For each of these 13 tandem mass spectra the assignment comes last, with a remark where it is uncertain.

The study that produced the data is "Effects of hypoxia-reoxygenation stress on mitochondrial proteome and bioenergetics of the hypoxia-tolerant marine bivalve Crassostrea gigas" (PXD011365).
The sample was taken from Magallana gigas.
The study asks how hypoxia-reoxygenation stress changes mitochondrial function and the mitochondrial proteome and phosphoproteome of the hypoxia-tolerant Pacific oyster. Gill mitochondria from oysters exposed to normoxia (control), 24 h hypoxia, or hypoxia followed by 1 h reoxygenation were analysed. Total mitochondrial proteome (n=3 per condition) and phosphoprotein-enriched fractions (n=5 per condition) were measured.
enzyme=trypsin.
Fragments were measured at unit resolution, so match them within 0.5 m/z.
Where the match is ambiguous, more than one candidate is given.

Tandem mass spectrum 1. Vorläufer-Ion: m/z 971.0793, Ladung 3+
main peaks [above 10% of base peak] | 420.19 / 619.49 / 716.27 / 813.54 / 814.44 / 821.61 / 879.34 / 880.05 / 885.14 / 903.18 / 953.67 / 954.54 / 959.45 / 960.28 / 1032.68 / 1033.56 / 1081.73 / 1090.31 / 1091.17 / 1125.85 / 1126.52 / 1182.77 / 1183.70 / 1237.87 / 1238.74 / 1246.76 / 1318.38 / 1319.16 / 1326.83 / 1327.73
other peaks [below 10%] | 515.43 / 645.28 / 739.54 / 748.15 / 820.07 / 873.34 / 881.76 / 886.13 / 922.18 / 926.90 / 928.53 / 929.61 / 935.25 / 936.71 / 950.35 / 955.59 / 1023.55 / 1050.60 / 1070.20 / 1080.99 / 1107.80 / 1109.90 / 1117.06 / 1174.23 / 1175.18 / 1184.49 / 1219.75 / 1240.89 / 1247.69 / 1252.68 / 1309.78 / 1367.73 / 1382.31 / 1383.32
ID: C[Carbamidomethyl]VC[Carbamidomethyl]QNADGTTYFQEHEGTPGVSYYK (confident, 99%)
Modifications: carbamidomethylation on C1 and carbamidomethylation on C3
Precursor error: -2.2 ppm
Bond coverage: 12 of 24
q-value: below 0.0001
Precursor neutral mass: 2910.216 Da
Matched peaks:
420.19  b_3
619.49  y_11^2+
645.28  b_5-NH3
716.27  y_6 or b_6-NH3
748.15  y_13^2+
813.54  y_7
814.44  y_7 isotope
821.61  y_14^2+
885.14  y_23^3+
903.18  y_15^2+
953.67  y_16^2+
1023.55  y_18-H2O^2+
1032.68  y_18^2+
1090.31  y_19^2+
1125.85  y_20^2+
1182.77  y_21^2+
1219.75  y_11-H2O
1237.87  y_11 or y_22-H2O^2+
1246.76  y_22^2+
1252.68  b_11-H2O
1326.83  y_23^2+

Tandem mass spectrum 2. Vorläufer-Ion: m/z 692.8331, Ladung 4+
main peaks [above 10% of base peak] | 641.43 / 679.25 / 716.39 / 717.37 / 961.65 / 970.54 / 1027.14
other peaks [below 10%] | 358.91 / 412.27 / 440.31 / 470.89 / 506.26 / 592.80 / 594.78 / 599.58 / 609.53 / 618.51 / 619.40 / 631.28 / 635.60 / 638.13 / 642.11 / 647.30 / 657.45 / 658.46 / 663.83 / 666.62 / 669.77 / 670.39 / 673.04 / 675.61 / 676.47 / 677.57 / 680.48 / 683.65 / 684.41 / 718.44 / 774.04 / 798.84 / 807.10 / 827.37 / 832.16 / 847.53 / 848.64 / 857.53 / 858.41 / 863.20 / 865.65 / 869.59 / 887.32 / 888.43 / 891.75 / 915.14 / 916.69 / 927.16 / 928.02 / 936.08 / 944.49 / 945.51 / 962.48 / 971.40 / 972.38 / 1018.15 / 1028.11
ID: HIIFDGADADPTGHNYGASIPIEMAR (fairly confident, 90%)
Modifications: none
Precursor error: +0.3 ppm
Bond coverage: 3 of 25
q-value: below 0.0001
Precursor neutral mass: 2767.303 Da
Matched peaks:
358.91  y_6^2+
506.26  y_4
641.43  b_19-H2O^3+
679.25  b_20-H2O^3+
716.39  y_6
717.37  y_6 isotope
927.16  b_18^2+
961.65  b_19-H2O^2+
970.54  b_19^2+ or y_9-NH3
1027.14  b_20^2+

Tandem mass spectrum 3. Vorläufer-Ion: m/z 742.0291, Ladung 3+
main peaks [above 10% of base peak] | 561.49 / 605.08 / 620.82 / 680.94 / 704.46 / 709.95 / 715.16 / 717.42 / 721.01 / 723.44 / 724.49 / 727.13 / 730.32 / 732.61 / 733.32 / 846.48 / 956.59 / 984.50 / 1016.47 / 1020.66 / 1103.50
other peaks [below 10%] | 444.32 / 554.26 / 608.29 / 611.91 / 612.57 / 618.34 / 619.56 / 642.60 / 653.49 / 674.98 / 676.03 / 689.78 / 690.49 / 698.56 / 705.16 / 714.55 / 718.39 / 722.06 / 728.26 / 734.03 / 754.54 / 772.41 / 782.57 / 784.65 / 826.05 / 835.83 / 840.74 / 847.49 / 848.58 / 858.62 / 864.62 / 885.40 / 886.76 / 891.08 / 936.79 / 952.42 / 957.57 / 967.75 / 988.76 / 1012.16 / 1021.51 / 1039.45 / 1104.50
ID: IAGASEKDIVHSGLEYTMM[Oxidation]R (tentative, 55%) or IAGASEKDIVHSGLEYTM[Oxidation]MR (tentative, 45%)
Too few site-determining ions to place the modification firmly.
Precursor neutral mass: 2223.065 Da
Matched peaks under the best match:
554.26  y_4
561.49  b_11^2+
605.08  b_12^2+
620.82  y_10^2+
680.94  y_18^3+ or b_14-H2O^2+
704.46  y_19^3+
717.42  y_5
727.13  y_12^2+
772.41  b_8
846.48  y_6
847.49  y_6 isotope
885.40  b_9
886.76  b_17^2+
956.59  y_16^2+
984.50  b_10
1016.47  y_8
1020.66  y_18^2+
1103.50  y_9
1104.50  y_9 isotope

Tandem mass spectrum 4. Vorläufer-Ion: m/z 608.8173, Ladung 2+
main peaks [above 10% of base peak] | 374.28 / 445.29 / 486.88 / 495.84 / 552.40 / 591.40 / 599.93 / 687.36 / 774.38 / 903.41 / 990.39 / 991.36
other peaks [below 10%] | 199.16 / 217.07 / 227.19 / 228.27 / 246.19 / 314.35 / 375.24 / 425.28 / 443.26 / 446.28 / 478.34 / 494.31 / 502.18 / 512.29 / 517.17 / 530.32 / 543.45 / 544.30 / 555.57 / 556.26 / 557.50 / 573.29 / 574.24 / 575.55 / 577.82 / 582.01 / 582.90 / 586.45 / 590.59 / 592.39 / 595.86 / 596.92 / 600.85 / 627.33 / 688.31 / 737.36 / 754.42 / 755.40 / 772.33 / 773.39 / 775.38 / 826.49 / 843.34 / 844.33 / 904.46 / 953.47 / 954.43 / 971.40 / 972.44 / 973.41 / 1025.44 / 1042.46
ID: ILSESNQAQAR (confident, 99%)
Modifications: none
Precursor error: -0.6 ppm
Bond coverage: 10 of 10
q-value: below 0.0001
Precursor neutral mass: 1215.620 Da
Matched peaks:
199.16  a_2
227.19  b_2
246.19  y_2
374.28  y_3
375.24  y_3 isotope
425.28  b_4-H2O
443.26  b_4
445.29  y_4
446.28  y_4 isotope
486.88  y_9-H2O^2+
495.84  y_9^2+
512.29  b_5-H2O
530.32  b_5
552.40  y_10^2+
573.29  y_5
574.24  y_5 isotope
599.93  p-H2O^2+
687.36  y_6
688.31  y_6 isotope
754.42  b_7-H2O
755.40  b_7-NH3
772.33  b_7
773.39  b_7 isotope
774.38  y_7
775.38  y_7 isotope
826.49  b_8-NH3
843.34  b_8
844.33  b_8 isotope
903.41  y_8
904.46  y_8 isotope
953.47  b_9-H2O
954.43  b_9-NH3
971.40  b_9
990.39  y_9
991.36  y_9 isotope
1042.46  b_10

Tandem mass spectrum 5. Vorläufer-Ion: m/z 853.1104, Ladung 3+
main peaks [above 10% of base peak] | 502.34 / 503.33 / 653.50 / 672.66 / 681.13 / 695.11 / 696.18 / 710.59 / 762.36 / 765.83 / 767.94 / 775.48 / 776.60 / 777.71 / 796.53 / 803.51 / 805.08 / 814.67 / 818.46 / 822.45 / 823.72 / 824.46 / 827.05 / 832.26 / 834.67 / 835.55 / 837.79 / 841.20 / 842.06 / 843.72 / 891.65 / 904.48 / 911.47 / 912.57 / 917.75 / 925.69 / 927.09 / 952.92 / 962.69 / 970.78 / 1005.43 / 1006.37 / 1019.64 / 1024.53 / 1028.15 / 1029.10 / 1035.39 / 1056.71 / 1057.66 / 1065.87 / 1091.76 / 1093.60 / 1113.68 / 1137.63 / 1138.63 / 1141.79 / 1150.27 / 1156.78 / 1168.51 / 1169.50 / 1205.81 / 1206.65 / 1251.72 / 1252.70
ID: RTLPSLQDLINHYTESADGLGQK as its M+1 isotope (fairly confident, 90%)
Modifications: none
Bond coverage: 16 of 22
Precursor neutral mass: 2556.309 Da (M+1 peak)
Matched peaks:
502.34  y_5
503.33  y_5 isotope
653.50  y_12^2+
695.11  b_12^2+
710.59  y_13^2+
775.48  y_8
776.60  b_13^2+
796.53  b_7
823.72  y_15^2+
827.05  b_14^2+
891.65  b_15^2+
904.48  y_9
911.47  b_8
912.57  b_8 isotope
970.78  b_17^2+
1005.43  y_10
1006.37  y_10 isotope
1024.53  b_9
1028.15  b_18^2+
1056.71  b_19^2+
1093.60  y_20^2+
1137.63  b_10
1138.63  b_10 isotope
1141.79  b_21^2+
1150.27  y_21^2+
1168.51  y_11
1169.50  y_11 isotope
1205.81  b_22^2+
1251.72  b_11
1252.70  b_11 isotope

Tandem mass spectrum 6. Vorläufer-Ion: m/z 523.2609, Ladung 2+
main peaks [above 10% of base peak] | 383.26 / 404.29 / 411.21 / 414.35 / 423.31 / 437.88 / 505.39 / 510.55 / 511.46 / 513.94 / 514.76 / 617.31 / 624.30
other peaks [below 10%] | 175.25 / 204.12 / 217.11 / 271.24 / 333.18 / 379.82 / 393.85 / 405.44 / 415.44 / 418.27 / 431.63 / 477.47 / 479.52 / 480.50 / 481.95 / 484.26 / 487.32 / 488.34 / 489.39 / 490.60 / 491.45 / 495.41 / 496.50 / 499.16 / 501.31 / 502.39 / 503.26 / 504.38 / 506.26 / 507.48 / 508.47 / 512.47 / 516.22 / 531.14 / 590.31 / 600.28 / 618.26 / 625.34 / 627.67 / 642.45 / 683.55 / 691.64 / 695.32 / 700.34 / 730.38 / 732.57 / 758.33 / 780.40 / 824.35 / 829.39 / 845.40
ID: EADINVAEGK (confident, 99%)
Modifications: none
Precursor error: -1.4 ppm
Bond coverage: 7 of 9
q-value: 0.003
Precursor neutral mass: 1044.507 Da
Matched peaks:
204.12  y_2
333.18  y_3
404.29  y_4
405.44  y_4 isotope
411.21  b_4-H2O
414.35  y_8-H2O^2+
423.31  y_8^2+
503.26  y_5
513.94  p-H2O^2+
600.28  y_6-NH3
617.31  y_6
618.26  y_6 isotope
624.30  b_6-H2O
642.45  b_6
695.32  b_7-H2O
730.38  y_7
824.35  b_8-H2O
845.40  y_8

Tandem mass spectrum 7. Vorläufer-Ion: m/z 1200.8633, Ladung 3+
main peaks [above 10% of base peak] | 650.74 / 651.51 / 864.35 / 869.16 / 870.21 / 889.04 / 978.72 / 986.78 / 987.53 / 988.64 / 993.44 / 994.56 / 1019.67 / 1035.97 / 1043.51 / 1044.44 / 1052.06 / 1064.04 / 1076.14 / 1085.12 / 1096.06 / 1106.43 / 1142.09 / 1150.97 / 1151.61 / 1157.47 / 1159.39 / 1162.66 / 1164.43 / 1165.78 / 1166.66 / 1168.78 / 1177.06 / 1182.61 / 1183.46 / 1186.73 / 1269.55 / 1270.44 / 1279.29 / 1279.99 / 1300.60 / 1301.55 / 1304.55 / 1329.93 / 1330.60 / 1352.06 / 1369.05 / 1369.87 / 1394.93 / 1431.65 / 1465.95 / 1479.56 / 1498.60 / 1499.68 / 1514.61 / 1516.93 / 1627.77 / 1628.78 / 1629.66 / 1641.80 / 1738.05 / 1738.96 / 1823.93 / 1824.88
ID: no peptide assigned
Precursor neutral mass: 3599.568 Da

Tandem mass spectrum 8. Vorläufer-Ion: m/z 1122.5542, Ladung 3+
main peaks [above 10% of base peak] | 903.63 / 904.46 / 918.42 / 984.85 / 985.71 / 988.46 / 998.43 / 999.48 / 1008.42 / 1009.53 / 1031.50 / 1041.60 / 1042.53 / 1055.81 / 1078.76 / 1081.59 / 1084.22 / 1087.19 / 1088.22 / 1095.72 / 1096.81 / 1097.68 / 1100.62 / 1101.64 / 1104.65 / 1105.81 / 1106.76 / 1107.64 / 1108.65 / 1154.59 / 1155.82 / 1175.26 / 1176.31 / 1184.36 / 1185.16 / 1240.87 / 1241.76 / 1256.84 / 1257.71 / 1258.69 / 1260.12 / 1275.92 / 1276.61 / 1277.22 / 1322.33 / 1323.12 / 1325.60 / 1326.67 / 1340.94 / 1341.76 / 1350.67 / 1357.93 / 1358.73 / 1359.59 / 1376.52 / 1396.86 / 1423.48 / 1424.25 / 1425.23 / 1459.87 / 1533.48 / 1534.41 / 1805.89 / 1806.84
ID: no confident match
Precursor neutral mass: 3364.641 Da

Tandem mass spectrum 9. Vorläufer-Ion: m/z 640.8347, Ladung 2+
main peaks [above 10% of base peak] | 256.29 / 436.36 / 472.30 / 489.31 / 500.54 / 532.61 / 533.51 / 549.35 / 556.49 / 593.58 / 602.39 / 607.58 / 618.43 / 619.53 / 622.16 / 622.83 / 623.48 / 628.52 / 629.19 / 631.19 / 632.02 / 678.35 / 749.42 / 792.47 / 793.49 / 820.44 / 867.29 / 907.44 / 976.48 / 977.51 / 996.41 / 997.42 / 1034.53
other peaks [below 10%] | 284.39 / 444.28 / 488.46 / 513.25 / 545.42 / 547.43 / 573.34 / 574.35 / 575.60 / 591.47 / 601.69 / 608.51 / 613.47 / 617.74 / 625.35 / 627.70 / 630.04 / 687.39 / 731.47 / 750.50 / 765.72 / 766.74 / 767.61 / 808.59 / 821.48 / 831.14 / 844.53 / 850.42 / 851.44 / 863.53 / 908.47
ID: VFGNAPSGYQIK (fairly confident, 90%)
Modifications: none
Precursor error: -1.0 ppm
Bond coverage: 3 of 11
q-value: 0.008
Precursor neutral mass: 1279.655 Da
Matched peaks:
472.30  b_5-NH3
489.31  b_5
591.47  y_11^2+ or y_5-NH3
678.35  y_6-NH3
792.47  y_7
793.49  y_7 isotope
863.53  y_8
1034.53  y_10

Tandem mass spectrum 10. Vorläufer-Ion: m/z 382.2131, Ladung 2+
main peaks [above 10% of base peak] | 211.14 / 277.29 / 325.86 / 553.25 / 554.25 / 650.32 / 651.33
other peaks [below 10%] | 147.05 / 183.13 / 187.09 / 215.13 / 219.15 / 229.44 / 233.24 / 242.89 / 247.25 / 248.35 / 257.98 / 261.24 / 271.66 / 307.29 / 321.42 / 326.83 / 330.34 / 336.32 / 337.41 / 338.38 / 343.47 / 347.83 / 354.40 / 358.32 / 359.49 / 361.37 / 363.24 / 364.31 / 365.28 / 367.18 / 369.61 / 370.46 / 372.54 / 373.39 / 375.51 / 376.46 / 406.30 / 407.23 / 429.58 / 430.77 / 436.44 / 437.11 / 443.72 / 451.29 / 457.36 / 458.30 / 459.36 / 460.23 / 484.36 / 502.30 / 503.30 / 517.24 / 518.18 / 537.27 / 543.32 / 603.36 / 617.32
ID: unknown
Precursor neutral mass: 762.412 Da

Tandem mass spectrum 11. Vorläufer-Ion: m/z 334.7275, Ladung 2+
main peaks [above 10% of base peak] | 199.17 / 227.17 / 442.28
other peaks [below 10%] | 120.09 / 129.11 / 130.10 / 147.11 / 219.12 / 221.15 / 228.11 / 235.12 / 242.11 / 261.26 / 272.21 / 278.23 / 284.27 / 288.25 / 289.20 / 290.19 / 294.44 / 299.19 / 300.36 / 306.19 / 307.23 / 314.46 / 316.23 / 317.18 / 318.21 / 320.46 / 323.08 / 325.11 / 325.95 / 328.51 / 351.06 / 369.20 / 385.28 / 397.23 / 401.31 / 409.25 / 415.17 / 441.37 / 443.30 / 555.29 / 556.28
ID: no peptide assigned
Precursor neutral mass: 667.440 Da

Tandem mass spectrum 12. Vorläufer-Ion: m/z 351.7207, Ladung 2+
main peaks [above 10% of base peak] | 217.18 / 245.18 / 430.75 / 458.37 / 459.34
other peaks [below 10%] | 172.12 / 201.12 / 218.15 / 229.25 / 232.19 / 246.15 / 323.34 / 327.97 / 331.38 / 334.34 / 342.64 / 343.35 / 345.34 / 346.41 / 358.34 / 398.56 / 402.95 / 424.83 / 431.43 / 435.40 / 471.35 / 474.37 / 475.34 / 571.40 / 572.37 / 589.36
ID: unassigned
Precursor neutral mass: 701.427 Da

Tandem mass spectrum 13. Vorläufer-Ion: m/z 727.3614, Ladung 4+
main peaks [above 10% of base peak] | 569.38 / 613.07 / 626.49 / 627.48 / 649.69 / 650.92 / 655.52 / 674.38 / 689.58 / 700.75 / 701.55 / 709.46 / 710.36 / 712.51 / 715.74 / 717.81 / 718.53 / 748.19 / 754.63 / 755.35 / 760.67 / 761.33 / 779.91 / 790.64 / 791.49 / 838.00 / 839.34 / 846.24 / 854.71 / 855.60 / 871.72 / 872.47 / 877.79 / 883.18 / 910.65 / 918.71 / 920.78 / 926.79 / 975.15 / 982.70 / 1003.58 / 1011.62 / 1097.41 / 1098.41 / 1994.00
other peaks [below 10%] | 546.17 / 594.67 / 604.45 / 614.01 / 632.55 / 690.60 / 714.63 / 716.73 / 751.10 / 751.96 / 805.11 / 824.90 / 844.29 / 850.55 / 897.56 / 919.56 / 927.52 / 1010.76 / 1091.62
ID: none found
Precursor neutral mass: 2905.416 Da